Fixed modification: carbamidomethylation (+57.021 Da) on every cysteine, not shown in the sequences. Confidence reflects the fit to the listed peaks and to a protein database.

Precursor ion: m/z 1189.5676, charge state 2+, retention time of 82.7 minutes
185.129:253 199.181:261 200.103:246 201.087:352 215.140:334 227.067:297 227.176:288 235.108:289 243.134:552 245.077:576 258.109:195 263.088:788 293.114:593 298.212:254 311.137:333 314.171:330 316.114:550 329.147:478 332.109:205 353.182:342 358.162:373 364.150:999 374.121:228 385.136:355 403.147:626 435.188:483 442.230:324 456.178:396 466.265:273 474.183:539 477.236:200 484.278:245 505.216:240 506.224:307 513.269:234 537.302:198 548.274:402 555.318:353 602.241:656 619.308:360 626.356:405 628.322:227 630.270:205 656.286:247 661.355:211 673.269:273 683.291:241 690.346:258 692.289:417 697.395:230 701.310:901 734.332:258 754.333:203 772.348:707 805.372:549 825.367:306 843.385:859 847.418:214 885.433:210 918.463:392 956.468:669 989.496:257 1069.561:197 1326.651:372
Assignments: 263.088 [y2], 505.216 [y4], 403.147 [b4], 474.183 [b5], 602.241 [b6], 701.310 [b7], 772.348 [b8], 843.385 [b9], 956.468 [b10], 1069.561 [b11], 1326.651 [b14], 245.077 [y2-H2O], 374.121 [y3-H2O], 385.136 [b4-H2O], 456.178 [b5-H2O], 754.333 [b8-H2O], 825.367 [b9-H2O], 258.109 [internal DAA], 298.212 [internal ALL], 311.137 [internal EAQ-H2O], 314.171 [internal EAL], 316.114 [internal DEA], 329.147 [internal EAQ], 332.109 [internal SDE], 358.162 [internal LED], 364.150 [internal AYE], 435.188 [internal AAYE], 477.236 [internal YEAL]
Putative peptide: ASDEAQVAALLDAAAYEALLEDE
Match probability: 99%
Formula: C102H160N24O41; Calculated mass: 2377.1173 Da; Precursor error: +1.4 ppm; Residues the ladder does not order: A1-E4, D12-A14, A15-L19, L20-E21, D22-E23

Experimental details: Proteins were cut into peptides with trypsin.